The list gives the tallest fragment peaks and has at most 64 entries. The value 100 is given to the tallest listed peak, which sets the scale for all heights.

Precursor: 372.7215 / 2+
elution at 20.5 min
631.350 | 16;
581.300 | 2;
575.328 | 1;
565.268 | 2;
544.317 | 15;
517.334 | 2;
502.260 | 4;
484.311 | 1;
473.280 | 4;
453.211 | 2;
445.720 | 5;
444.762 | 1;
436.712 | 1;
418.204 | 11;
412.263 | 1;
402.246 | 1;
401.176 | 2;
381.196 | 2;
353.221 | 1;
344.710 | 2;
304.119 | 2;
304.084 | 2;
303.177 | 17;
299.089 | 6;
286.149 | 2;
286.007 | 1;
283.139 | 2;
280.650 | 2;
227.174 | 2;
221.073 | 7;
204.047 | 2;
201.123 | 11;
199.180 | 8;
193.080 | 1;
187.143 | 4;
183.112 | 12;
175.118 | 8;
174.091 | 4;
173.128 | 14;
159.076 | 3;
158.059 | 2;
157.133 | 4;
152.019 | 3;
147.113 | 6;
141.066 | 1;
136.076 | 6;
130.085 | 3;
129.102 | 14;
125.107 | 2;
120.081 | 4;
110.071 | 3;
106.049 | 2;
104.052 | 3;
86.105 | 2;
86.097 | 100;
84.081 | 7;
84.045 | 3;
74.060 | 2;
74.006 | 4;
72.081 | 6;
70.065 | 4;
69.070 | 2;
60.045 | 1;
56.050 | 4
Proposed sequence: ISAANLR (confidence 0.70); else ISAANIR (confidence 0.30)
I/L variants: identical fragment masses.
Precursor neutral mass: 743.428 Da
Fragment ions under the best match: y1 175.118 | y3 402.246 | y4 473.280 | y5 544.317 | y6 631.350 | b2 201.123 | b2-H2O 183.112 | a2 173.128 | int SA-H2O 141.066 | int SA 159.076 | immonium S 60.045 | immonium L/I 86.097

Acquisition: Source organism: Maribacter sp. MAR_2009_72. Digest: trypsin. Acquisition: HCD on Q Exactive HF.